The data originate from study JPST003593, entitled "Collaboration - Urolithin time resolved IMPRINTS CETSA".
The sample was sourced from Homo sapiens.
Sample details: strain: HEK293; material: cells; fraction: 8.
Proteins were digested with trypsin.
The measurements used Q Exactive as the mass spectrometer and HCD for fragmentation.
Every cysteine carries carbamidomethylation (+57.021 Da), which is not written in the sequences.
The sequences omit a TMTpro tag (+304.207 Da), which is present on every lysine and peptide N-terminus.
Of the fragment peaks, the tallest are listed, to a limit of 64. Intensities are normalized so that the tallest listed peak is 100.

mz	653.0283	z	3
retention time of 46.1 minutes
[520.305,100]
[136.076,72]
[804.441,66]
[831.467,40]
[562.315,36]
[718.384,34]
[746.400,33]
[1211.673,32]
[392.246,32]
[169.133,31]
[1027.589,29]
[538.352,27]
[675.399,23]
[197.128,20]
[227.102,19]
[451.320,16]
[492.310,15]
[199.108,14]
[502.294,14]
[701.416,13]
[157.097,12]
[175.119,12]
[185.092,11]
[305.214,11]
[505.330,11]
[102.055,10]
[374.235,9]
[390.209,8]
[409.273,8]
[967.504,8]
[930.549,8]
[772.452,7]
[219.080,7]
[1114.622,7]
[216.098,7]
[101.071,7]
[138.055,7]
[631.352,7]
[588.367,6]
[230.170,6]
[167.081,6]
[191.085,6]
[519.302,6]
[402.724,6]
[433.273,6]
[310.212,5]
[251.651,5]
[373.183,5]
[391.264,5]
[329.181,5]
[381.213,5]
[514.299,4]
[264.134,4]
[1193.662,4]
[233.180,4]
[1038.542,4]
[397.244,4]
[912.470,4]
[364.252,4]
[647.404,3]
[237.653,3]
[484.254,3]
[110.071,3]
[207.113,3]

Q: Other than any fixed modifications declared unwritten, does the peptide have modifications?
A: No, none to report.

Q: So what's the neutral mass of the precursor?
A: 1956.063 Da, found by subtracting 1.00728 from the m/z and multiplying the difference by 3.

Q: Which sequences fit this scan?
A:
1) SQPEPSPVLSQLSQR [very strong]

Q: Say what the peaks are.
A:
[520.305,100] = b2
[136.076,72] = ?
[804.441,66] = ?
[831.467,40] = y7
[562.315,36] = ?
[718.384,34] = y6
[746.400,33] = b4
[1211.673,32] = y11
[392.246,32] = b1
[169.133,31] = internal PV-28
[1027.589,29] = y9
[538.352,27] = ?
[675.399,23] = ?
[197.128,20] = internal PV
[227.102,19] = internal PE
[451.320,16] = ?
[492.310,15] = a2
[199.108,14] = internal PE-28
[502.294,14] = b2-18
[701.416,13] = ?
[157.097,12] = internal PS-28
[175.119,12] = y1
[185.092,11] = internal PS
[305.214,11] = whole tag
[505.330,11] = ?
[102.055,10] = Imm-E
[374.235,9] = ?
[390.209,8] = y3
[409.273,8] = ?
[967.504,8] = ?
[930.549,8] = ?
[772.452,7] = ?
[219.080,7] = ?
[1114.622,7] = y10
[216.098,7] = internal SQ
[101.071,7] = Imm-Q
[138.055,7] = ?
[631.352,7] = y5
[588.367,6] = ?
[230.170,6] = ?
[167.081,6] = internal PS-18
[191.085,6] = ?
[519.302,6] = ?
[402.724,6] = ?
[433.273,6] = ?
[310.212,5] = internal PVL
[251.651,5] = ?
[373.183,5] = y3-17
[391.264,5] = ?
[329.181,5] = internal LSQ
[381.213,5] = internal PSPV
[514.299,4] = y9(2+)
[264.134,4] = ?
[1193.662,4] = y11-18
[233.180,4] = ?
[1038.542,4] = ?
[397.244,4] = internal SPVL
[912.470,4] = b6-18
[364.252,4] = a1
[647.404,3] = ?
[237.653,3] = ?
[484.254,3] = ?
[110.071,3] = ?
[207.113,3] = ?

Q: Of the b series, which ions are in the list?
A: b1, b2 and b4.

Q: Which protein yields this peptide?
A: Ubiquitin-associated protein 2 (UBAP2, Q5T6F2), residues 427 to 441.

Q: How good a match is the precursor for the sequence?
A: By calculation the m/z is 653.0273, which means an error of +1.5 ppm.

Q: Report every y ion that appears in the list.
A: y1, y3, y5, y6, y7, y9, y10 and y11.